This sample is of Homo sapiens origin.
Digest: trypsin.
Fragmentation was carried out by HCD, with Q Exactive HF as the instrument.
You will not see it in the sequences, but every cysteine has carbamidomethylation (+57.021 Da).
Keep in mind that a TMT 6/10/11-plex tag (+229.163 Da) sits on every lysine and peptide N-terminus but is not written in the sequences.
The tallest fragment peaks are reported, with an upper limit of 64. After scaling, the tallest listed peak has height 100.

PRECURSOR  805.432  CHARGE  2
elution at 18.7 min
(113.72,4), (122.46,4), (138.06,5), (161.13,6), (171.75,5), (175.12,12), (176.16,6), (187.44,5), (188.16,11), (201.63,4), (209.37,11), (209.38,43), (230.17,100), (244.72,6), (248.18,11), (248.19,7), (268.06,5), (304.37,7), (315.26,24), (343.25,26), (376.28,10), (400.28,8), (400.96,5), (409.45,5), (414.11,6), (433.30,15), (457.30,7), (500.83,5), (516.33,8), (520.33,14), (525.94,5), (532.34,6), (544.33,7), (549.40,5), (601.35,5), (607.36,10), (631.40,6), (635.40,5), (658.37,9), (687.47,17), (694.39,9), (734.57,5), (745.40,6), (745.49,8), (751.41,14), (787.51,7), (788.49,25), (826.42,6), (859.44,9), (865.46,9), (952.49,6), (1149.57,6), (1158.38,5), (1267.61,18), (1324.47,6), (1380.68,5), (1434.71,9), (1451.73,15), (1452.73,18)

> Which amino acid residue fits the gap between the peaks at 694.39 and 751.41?
Gap of 57.02 observed, consistent with residue mass 57.02 for glycine (G).

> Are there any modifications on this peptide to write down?
No, nothing to report.

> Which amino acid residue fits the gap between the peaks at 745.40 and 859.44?
Observed difference: 114.04. Matching residue: asparagine (N). Residue mass: 114.04.

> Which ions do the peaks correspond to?
376.28 y1 +K | 433.30 y2 +G | 520.33 y3 +S | 607.36 y4 +S | 694.39 y5 +S | 751.41 y6 +G | 865.46 y7 +N | 952.49 y8 +S | 1267.61 y13 | 343.25 b1 +L | 400.28 b2 +G | 457.30 b3 +G | 544.33 b4 +S | 601.35 b5 +G | 658.37 b6 +G | 745.40 b7 +S | 859.44 b8 +N | 315.26 a1 | 516.33 a4 | 230.17 tag ion

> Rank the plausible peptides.
* LGGSGGSNGSSSGK (prob. 0.99)

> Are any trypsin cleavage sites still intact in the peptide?
The peptide contains none.

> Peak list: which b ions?
b1, b2, b3, b4, b5, b6, b7 and b8.

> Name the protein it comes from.
RNA-binding protein 15 (RBM15, Q96T37), residues 74 to 87.

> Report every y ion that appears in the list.
y1, y2, y3, y4, y5, y6, y7, y8 and y13.